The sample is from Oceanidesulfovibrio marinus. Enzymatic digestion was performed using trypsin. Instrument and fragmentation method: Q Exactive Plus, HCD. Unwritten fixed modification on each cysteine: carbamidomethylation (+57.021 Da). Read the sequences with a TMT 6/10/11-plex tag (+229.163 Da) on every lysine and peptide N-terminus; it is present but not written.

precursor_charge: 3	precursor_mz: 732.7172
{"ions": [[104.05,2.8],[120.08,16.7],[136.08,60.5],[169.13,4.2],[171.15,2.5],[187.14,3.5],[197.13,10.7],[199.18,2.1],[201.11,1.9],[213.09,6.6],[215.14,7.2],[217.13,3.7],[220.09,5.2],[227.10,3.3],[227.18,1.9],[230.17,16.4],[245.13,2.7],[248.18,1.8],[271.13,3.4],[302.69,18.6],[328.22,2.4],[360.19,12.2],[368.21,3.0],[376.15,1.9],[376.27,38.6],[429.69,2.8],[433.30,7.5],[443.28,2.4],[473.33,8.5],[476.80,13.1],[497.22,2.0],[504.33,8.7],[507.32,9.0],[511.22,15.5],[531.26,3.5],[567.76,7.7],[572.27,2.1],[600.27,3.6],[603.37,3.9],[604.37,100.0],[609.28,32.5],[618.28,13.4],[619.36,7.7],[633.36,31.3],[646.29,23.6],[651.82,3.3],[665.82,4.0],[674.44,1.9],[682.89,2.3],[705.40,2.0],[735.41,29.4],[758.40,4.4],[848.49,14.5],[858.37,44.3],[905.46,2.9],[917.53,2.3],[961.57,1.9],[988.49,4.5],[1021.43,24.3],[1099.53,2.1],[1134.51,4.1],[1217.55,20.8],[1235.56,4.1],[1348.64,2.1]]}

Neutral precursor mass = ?
2195.130 Da, i.e. (m/z − 1.00728) × 3.

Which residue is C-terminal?
Lysine (K).

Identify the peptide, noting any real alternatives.
GEDDPDYLTIIMPMK 0.99

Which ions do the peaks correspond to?
y1 +K (376.27), y2 +M (507.32), y3 +P (604.37), y3++ (302.69), y4 +M (735.41), y4++ (368.21), y5 +I (848.49), y6 +I (961.57), b3 +GED (531.26), b4 +D (646.29), b6 +PD (858.37), b7 +Y (1021.43), b8 +L (1134.51), b9 +T (1235.56), b10 +I (1348.64), b9-H2O (1217.55), internal LT-CO (187.14), internal LT-H2O (197.13), internal II-CO (199.18), internal DP (213.09), internal LT (215.14), internal II (227.18), internal LTI (328.22), internal PDY (376.15), imm M (104.05), imm Y (136.08), intact tag (230.17)

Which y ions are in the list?
y1, y2, y3, y4, y5 and y6.

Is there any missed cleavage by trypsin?
The peptide contains none.

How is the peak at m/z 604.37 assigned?
Identity of m/z 604.37: y3 - the last 3 residues (PMK), charge 1+.